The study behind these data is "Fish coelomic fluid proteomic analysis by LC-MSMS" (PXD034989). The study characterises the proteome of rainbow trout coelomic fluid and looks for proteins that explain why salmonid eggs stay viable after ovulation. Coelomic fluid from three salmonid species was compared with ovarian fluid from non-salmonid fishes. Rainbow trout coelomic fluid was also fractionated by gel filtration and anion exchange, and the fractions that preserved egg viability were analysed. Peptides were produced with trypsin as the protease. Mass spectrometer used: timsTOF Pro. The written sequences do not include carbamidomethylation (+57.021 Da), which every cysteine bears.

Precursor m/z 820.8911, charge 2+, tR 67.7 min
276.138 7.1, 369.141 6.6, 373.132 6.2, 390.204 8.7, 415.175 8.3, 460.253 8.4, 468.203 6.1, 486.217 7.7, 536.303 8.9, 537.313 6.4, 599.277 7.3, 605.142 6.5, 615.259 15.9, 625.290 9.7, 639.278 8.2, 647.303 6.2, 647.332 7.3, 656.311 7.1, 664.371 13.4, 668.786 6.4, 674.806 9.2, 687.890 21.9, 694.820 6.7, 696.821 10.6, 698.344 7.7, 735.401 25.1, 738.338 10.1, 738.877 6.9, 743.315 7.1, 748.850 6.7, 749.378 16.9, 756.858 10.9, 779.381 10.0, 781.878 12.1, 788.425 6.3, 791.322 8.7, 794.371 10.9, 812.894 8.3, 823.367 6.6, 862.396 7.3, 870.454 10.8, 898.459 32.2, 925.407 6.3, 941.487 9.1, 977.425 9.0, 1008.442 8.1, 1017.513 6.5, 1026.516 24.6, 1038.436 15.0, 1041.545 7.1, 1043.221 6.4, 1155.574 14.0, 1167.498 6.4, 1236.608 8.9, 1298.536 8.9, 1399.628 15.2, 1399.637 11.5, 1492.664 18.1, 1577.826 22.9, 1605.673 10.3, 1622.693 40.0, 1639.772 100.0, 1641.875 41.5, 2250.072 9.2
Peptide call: AGLDEEQYAQFLEK - almost certain
Chemical formula: C73H109N17O26 | Theoretical neutral mass: 1639.7730 Da | Error: -3.2 ppm | Matched intensity: 25% | Bonds covered: 8 of 13 | Precursor neutral mass: 1639.768 Da
Peak annotations: 460.25 = int. AQFL, 468.20 = b5-H2O, 486.22 = b5, 536.30 = y4, 615.26 = b6, 647.33 = y5-NH3, 664.37 = y5, 735.40 = y6, 743.32 = b7, 756.86 = y12++, 898.46 = y7, 977.43 = b9, 1026.52 = y8, 1155.57 = y9, 1399.64 = y11